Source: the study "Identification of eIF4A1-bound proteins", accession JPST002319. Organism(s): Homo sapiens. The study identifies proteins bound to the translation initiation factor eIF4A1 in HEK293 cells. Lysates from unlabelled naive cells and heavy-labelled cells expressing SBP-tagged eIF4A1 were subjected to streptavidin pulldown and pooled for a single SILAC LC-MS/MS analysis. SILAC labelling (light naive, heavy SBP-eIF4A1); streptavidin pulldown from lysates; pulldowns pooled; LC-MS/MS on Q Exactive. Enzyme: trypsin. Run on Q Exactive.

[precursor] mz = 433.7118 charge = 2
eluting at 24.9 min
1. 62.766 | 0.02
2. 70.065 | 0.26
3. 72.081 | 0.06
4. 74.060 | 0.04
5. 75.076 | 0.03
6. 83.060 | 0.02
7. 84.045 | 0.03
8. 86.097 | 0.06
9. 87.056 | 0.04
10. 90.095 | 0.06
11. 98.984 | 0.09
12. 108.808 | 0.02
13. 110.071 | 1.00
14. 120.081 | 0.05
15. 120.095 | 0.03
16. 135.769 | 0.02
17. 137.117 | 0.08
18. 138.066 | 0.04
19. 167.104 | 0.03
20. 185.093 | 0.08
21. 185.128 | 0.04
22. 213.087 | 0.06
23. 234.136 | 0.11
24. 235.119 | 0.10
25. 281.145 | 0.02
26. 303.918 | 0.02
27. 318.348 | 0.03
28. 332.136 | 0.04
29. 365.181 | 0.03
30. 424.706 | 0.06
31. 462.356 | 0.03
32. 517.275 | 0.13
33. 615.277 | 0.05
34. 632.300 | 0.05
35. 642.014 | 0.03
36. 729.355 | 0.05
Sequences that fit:
  HPDAFGGR[+10.0083], firm
Molecular formula: C31[13C]6H53N9[15N]4O11 | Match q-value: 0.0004 | Neutral mass: 865.409 Da
Peak annotations: 70.065 is imm. P | 110.071 is imm. H | 120.081 is imm. F | 185.093 is int(PD-28) | 185.128 is y1 | 213.087 is int(PD) | 235.119 is b2 | 332.136 is b3-18 | 365.181 is y7^2 | 424.706 is parent-18^2 | 517.275 is y5 | 615.277 is y6-17 | 632.300 is y6 | 729.355 is y7